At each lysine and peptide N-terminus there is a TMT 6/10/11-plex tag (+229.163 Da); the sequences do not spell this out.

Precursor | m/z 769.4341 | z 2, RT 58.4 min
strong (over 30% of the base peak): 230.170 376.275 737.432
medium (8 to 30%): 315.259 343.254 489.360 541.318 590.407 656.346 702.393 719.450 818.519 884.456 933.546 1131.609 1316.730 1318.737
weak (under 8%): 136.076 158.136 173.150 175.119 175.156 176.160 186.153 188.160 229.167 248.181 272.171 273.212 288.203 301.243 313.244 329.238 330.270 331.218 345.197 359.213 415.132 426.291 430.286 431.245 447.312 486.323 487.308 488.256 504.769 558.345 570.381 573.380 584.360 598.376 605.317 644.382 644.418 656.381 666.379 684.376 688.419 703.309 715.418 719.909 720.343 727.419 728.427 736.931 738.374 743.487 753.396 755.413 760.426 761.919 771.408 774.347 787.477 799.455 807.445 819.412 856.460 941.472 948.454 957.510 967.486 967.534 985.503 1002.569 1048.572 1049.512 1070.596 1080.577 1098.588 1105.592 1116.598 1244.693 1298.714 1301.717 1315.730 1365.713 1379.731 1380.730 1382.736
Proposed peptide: LM[Oxidation]DDVETIK, probability 0.99
Formula: C61[13C]8H118N12[15N]2O22S; Matched intensity: 66%; Bonds covered: 8 of 8; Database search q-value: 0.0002; Measured neutral mass: 1536.854 Da
Annotation:
y1 376.275
y2 489.360
y3 590.407
y4 719.450
y5 818.519
y6 933.546
y7 1048.572
b1 343.254
b3 605.317
b4 720.343
b5 819.412
b6 948.454
b7 1049.512
y3-17 573.380
y8-64 1131.609
b2-64 426.291
b3-64 541.318
b4-64 656.346
b5-64 755.413
b6-64 884.456
b7-64 985.503
b8-64 1098.588
a1 315.259
prec-64(2+) 737.432
prec-18(2+) 760.426
whole tag 230.170

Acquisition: Sample origin: Drosophila melanogaster. Recorded for this sample: run type: fraction series; strain: w1118; material: thorax (skeletal muscle), male; mixed conditions: age 1 week and 8 weeks; fraction: 13. Enzyme: trypsin. Acquisition details: instrument Orbitrap Fusion, fragmentation HCD.